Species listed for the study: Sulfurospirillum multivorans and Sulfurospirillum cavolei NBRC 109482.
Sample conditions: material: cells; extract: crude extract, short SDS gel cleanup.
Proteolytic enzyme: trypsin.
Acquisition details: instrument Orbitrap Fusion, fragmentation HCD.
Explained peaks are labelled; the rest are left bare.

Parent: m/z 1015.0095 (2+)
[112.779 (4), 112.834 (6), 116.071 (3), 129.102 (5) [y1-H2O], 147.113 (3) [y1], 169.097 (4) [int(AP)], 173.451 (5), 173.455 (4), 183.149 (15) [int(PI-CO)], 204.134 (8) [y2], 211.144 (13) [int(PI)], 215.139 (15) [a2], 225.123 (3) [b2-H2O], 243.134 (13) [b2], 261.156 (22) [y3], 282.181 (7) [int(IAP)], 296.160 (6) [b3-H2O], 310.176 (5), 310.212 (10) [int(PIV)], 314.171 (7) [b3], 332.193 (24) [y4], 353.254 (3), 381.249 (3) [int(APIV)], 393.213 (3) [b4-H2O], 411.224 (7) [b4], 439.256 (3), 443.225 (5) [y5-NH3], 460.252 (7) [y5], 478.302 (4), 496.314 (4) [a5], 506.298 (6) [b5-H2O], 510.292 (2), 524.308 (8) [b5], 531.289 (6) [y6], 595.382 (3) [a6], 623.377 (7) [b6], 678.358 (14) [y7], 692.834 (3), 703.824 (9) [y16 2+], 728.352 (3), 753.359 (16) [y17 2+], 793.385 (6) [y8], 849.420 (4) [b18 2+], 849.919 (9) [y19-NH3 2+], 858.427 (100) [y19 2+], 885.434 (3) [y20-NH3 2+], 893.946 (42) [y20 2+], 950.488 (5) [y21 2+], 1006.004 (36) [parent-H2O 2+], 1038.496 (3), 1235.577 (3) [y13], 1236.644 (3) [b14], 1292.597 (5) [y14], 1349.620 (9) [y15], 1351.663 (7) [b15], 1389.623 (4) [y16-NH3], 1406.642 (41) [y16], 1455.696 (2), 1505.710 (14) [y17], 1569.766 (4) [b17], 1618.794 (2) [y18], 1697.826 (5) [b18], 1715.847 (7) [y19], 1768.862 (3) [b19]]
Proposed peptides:
1) EIAPIVGGGGGGRDDFAQAGGK [almost certain, 99%]
Molecular formula: C86H137N27O30
Theoretical neutral mass: 2028.0025 Da
Intensity explained: 92%
Bond coverage: 17 of 21
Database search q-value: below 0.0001
Species: Sulfurospirillum multivorans
Stretches of unproven order: G10-D14